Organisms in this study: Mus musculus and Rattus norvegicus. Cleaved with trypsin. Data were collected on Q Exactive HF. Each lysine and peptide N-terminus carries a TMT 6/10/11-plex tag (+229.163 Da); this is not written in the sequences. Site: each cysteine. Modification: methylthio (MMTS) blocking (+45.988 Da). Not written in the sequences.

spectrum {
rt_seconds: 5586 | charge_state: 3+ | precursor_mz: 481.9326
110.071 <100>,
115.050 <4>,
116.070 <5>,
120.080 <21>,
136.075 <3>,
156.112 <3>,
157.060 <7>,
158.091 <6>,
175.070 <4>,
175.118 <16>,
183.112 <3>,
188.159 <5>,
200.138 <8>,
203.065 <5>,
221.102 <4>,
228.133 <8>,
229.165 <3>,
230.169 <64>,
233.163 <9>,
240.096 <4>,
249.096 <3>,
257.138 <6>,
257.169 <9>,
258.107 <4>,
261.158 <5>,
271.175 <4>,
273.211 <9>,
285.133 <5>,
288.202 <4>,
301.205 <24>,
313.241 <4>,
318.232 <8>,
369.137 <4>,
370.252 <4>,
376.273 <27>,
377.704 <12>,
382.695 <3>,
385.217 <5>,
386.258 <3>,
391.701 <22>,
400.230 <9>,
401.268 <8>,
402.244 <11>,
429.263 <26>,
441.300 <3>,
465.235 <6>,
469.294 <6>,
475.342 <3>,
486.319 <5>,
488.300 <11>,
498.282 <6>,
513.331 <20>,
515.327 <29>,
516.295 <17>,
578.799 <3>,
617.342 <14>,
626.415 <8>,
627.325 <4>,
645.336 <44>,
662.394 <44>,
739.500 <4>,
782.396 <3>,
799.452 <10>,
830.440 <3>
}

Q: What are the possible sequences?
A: AQSEHFINLR
Assignment confidence: confident, 99%

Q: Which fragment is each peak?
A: 175.118 is y1+, 288.202 is y2+, 402.244 is y3+, 515.327 is y4+, 662.394 is y5+, 799.452 is y6+, 400.230 is y6++, 301.205 is b1+, 429.263 is b2+, 516.295 is b3+, 645.336 is b4+, 782.396 is b5+, 391.701 is b5++, 465.235 is b6++, 578.799 is b8++, 158.091 is y1-NH3+, 271.175 is y2-NH3+, 385.217 is y3-NH3+, 498.282 is b3-H2O+, 627.325 is b4-H2O+, 382.695 is b5-H2O++, 273.211 is a1+, 401.268 is a2+, 488.300 is a3+, 617.342 is a4+, 200.138 is int(IN-CO), 228.133 is int(IN), 233.163 is int(FI-CO), 257.138 is int(HF-CO), 261.158 is int(FI), 285.133 is int(HF), 110.071 is H immonium, 120.080 is F immonium, 230.169 is cleaved tag